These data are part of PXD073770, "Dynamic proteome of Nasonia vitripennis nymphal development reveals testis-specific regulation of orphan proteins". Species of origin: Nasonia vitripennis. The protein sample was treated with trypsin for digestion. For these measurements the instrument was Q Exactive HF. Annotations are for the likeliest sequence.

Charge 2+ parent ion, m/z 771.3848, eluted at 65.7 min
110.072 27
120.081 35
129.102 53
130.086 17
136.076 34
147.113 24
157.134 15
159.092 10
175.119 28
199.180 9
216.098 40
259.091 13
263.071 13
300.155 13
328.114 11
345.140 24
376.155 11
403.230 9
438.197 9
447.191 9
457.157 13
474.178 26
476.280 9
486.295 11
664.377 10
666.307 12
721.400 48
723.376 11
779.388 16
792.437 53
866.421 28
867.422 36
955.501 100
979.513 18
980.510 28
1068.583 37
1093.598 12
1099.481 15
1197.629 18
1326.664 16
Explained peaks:
  175.119 y1 +R
  664.377 y5
  721.400 y6 +G
  792.437 y7 +A
  955.501 y8 +Y
  1068.583 y9 +I
  1197.629 y10 +E
  1326.664 y11 +E
  216.098 b2 +TN
  345.140 b3 +E
  474.178 b4 +E
  328.114 b3-NH3
  457.157 b4-NH3
  259.091 int(EE)
  120.081 Imm-F
  136.076 Imm-Y
Candidate: TNEEIYAGFQTLR
ID confidence: confident
Mods: none
Elemental formula: C68H104N18O23
Calculated monoisotopic mass: 1540.7522 Da
Bond coverage: 8 of 12
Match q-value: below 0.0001
Taxon: Nasonia vitripennis
Precursor neutral mass: 1540.755 Da
Order not shown by the fragments: T1-N2, F9-L12